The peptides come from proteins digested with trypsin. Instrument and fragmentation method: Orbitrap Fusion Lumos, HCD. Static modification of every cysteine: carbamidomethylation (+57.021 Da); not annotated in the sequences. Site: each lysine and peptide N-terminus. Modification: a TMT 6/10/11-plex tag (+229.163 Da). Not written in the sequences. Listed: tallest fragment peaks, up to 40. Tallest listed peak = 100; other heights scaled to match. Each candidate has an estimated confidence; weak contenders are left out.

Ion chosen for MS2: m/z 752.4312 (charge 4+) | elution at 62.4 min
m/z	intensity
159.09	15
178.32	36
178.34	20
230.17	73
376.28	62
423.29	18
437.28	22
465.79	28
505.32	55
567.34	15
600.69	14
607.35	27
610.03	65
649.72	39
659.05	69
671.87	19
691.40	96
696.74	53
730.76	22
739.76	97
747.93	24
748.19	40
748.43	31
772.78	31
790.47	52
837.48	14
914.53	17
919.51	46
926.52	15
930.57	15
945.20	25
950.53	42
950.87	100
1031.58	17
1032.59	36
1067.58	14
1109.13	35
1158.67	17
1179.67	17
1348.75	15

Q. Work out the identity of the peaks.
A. 739.76 = b15^3, 691.40 = y3, 230.17 = intact tag, 659.05 = b13^3, 610.03 = b12^3, 376.28 = y1, 505.32 = y2, 696.74 = b14^3, 790.47 = y4, 919.51 = y5, 748.19 = precursor-18^4 iso1, 1032.59 = y6, 1109.13 = b15^2, 772.78 = b16^3, 748.43 = precursor-18^4 iso2, 465.79 = b6^2, 607.35 = b9^2, 747.93 = precursor-18^4, 437.28 = b5^2, 671.87 = b10^2, 1179.67 = y7, 914.53 = b12^2, 1158.67 = b16^2, 567.34 = b11^3, 159.09 = imm W, 1067.58 = y14^2

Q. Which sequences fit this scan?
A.
  KAGGTGPGEEKQFLEVWEK - very strong

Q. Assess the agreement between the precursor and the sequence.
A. Referenced to the computed m/z of 752.4322, the error is -1.3 ppm.